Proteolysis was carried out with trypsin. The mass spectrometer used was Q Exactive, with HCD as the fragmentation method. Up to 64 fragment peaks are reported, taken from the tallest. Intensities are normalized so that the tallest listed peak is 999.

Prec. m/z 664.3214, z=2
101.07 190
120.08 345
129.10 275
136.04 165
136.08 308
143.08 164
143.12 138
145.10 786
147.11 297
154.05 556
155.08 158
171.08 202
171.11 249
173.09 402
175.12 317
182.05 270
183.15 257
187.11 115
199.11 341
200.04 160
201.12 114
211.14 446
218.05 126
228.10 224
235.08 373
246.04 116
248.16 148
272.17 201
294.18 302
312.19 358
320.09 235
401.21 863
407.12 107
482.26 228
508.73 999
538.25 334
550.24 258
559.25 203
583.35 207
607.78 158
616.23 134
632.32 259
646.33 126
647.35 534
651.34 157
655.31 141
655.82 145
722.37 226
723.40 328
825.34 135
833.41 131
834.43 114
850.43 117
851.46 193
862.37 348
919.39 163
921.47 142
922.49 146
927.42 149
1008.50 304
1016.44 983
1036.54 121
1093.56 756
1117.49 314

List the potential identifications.
SM(+15.99)GGGAQGALSFTK (prob. 0.99)

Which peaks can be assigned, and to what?
101.07	imm Q
120.08	imm F
129.10	y1-H2O
147.11	y1
171.08	b2-CH4SO
228.10	b3-CH4SO
235.08	b2
248.16	y2
482.26	y4
632.32	p-CH4SO²⁺
655.31	p-H2O²⁺
655.82	p-H2O²⁺ isotope
723.40	y7
834.43	y8-NH3
851.46	y8
1036.54	y11
1093.56	y12

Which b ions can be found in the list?
b2.

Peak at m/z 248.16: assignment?
What appears at m/z 248.16 is y2, namely the last 2 residues (TK), charge 1+.

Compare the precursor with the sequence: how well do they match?
+3.3 ppm, based on a calculated m/z of 664.3192.